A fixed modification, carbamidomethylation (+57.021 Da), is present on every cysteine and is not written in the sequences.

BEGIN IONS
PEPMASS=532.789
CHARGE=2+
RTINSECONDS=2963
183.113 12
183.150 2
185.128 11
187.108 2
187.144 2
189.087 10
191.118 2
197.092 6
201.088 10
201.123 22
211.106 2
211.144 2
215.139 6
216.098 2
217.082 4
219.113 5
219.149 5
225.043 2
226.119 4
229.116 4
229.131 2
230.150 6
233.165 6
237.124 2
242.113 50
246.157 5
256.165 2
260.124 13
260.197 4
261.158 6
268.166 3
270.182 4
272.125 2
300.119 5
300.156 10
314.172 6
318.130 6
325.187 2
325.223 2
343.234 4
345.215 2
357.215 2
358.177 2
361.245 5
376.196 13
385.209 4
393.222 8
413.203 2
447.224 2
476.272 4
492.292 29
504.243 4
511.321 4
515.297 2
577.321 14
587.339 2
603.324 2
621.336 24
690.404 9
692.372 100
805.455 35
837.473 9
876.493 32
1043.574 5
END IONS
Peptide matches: {"STAIAEVFAR": "high"}
Mods: none
Intensity explained: 71%
Bond coverage: 7 of 9
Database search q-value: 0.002
Precursor neutral mass: 1063.563 Da
Termini: one end was not made by the enzyme
Labelled peaks: y6 692.372, b3-H2O 242.113, y7 805.455, y8 876.493, y4 492.292, y5 621.336, internal EV-CO 201.123, y3-NH3 376.196, b3 260.124, internal AI 185.128, internal AE 201.088, b2 189.087, internal AEV 300.156, y3 393.222, internal IAE 314.172, y2 246.157, internal FA 219.113, internal AIAE 385.209, internal EV 229.116, internal AEVF 447.224, y2-NH3 229.131, y5-H2O 603.324, internal TAIA 357.215, internal FA-CO 191.118, internal EV-H2O 211.106, internal AIA 256.165

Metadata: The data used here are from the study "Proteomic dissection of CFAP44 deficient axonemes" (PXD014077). The specimen is from Leishmania mexicana MHOM/GT/2001/U1103. Sample details: strain: MHOM/GT/2001/U1103 Cas9 T7; material: flagellar skeletons (axonemes) of promastigotes; genotype: parental (Cas9 T7); extract: detergent- and salt-insoluble flagellar skeleton fraction. Enzyme: trypsin. Measured on Q Exactive (HCD).